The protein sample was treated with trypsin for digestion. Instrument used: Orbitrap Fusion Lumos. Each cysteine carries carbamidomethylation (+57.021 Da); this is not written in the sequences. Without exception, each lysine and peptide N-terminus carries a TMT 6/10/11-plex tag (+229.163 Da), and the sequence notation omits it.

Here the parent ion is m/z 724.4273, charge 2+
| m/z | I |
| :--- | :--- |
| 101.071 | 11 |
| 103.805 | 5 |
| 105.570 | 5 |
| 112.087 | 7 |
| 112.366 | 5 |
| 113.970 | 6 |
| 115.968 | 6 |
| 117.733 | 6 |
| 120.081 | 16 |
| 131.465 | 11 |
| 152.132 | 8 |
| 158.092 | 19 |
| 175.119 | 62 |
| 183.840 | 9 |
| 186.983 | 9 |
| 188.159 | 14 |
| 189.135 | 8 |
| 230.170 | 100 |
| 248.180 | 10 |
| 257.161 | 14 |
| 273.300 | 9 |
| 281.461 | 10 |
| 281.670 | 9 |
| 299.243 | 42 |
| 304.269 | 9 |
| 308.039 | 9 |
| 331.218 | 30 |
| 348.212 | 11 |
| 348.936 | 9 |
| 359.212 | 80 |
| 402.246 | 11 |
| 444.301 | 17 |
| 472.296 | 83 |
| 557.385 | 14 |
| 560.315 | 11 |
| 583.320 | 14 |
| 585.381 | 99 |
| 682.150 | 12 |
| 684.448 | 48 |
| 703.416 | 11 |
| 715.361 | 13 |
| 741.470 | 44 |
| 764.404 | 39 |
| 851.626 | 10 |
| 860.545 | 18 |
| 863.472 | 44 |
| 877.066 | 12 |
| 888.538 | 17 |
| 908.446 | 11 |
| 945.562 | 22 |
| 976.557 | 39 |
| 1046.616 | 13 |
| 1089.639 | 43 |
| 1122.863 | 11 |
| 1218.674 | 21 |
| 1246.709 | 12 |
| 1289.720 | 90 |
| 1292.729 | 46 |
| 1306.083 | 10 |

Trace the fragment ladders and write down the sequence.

The precursor has m/z 724.4273 and charge 2+, which gives a neutral mass of 1446.840 Da.

Starting from water plus a proton (19.018), the y series reads from the C-terminus:
y1 175.119: +156.101 = R
y3 402.246: +227.127 = a gap that fits A + R, or L/I + N, or Q + V (order open)
y5 560.315: +158.069 = a gap that fits A + S, or G + T (order open)
y7 764.404: +204.089 = a gap that fits F + G (order open)
y8 863.472: +99.068 = V
y9 976.557: +113.085 = L/I
y10 1089.639: +113.082 = L/I
Step from the last y ion to MH+: 358.21 = E with the terminal +229.16

b series, N-terminal end first, starting from the mass of a proton (1.007):
b1 359.212: +358.205 = E with the terminal +229.16
b2 472.296: +113.084 = L/I
b3 585.381: +113.085 = L/I
b4 684.448: +99.067 = V
b5 741.470: +57.022 = G
b6 888.538: +147.068 = F
b7 945.562: +57.024 = G
b8 1046.616: +101.054 = T
Going from the last b ion to the whole peptide (MH+ minus water): 383.22 = an unassigned stretch

The steps fix ELLVGFGT[227.127 Da]R, where a mass stands for residues that they leave open. Read L as L or I.

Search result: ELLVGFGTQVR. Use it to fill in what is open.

227.127: QV, 227.127 by calculation
Peptide mass: 1446.840 Da (calculated).

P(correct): 0.99
Labelled peaks:
- 230.17: intact tag
- 585.38: b3
- 472.30: b2
- 359.21: b1
- 175.12: y1
- 684.45: b4
- 863.47: y8
- 741.47: b5
- 1089.64: y10
- 764.40: y7
- 976.56: y9
- 331.22: a1
- 945.56: b7
- 158.09: y1-NH3
- 860.55: a6
- 888.54: b6
- 444.30: a2
- 120.08: Imm-F
- 257.16: y2-NH3
- 557.39: a3
- 1046.62: b8
- 101.07: Imm-Q
- 560.32: y5
- 402.25: y3
- 112.09: Imm-R-NH3